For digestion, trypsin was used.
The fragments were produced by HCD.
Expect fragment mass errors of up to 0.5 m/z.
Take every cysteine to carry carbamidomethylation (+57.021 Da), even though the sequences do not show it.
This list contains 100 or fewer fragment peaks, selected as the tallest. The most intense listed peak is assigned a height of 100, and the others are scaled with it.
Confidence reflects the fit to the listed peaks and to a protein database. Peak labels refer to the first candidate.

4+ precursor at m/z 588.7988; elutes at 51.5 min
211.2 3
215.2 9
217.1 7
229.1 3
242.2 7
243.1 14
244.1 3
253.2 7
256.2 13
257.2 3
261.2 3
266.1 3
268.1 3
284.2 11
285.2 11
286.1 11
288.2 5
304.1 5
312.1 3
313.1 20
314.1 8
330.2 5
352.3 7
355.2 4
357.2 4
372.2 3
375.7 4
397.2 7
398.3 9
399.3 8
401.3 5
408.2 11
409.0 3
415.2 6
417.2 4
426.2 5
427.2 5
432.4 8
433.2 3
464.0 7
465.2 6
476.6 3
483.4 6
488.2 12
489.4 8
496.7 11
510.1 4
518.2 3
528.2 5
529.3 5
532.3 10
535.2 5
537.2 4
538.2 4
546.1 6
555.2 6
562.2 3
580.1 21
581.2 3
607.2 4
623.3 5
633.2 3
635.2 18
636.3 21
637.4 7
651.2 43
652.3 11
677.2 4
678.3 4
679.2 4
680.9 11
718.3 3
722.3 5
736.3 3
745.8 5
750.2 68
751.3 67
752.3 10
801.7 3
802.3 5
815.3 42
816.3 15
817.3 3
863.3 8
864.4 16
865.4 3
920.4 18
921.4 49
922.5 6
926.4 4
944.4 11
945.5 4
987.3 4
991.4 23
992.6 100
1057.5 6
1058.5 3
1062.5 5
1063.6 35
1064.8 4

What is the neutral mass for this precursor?
2351.166 Da; that is (m/z − 1.00728) times 4.

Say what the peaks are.
397.2 -> y3 +LHK; 555.2 -> y5 +SA; 718.3 -> y6 +Y; 815.3 -> y7 +P; 408.2 -> y7^2; 944.4 -> y8 +E; 1057.5 -> y9 +L; 680.9 -> y12^2 +SSE; 465.2 -> b4; 580.1 -> b5 +D; 651.2 -> b6 +A; 750.2 -> b7 +V; 863.3 -> b8 +L; 496.7 -> b9^2 +E; 537.2 -> y5-H2O; 538.2 -> y5-NH3; 926.4 -> y8-H2O; 633.2 -> b6-H2O; 581.2 -> b5+i; 652.3 -> b6+i; 816.3 -> y7+i; 945.5 -> y8+i; 1058.5 -> y9+i

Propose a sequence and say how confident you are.
HDVIDAVLESSELEPYSALHK
Match confidence: firm

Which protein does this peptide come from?
Glycine--tRNA ligase beta subunit (glyS, P54381), residues 534 to 554.

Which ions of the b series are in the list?
b4, b5, b6, b7, b8 and b9.